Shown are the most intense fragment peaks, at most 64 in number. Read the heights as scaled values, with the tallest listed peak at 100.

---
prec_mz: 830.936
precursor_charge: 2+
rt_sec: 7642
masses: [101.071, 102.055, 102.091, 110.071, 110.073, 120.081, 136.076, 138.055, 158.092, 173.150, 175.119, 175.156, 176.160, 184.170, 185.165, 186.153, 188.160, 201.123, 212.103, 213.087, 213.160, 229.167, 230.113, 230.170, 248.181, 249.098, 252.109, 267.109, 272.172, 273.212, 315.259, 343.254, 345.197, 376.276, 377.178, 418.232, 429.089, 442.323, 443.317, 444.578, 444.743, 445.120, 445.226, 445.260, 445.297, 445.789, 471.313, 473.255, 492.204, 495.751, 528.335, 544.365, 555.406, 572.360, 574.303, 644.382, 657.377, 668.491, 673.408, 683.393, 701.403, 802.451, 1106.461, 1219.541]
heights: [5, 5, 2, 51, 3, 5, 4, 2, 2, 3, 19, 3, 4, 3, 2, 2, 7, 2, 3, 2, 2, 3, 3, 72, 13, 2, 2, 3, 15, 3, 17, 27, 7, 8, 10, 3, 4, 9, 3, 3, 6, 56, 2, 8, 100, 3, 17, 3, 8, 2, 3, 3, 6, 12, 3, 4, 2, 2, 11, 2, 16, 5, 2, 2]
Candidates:
1) (+229.16)-IVIIEQEDDSDR (very strong, 99%)
PTMs: a TMT 6/10/11-plex tag on the N-terminus
Monoisotopic mass: 1659.8518 Da
Matched intensity: 30%
Bonds covered: 7 of 11
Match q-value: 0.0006
Source protein: Semenogelin-1 (SEMG1, P04279)
Residues: 436-447
Neutral mass: 1659.857 Da
Annotation:
mz,ion
230.17,cleaved tag
343.25,b1+
175.12,y1+
315.26,a1+
377.18,y3+
442.32,b2+
492.20,y4+
555.41,b3+
102.06,immonium E
101.07,immonium Q
158.09,y1-NH3+
1219.54,y10+
1106.46,y9+
668.49,b4+

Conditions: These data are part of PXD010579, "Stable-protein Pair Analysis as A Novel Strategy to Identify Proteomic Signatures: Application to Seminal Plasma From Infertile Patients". The sample derives from Homo sapiens. The sample: material: seminal plasma. Cleavage enzyme: trypsin. For these measurements the instrument was LTQ Orbitrap Velos and fragmentation was done by HCD.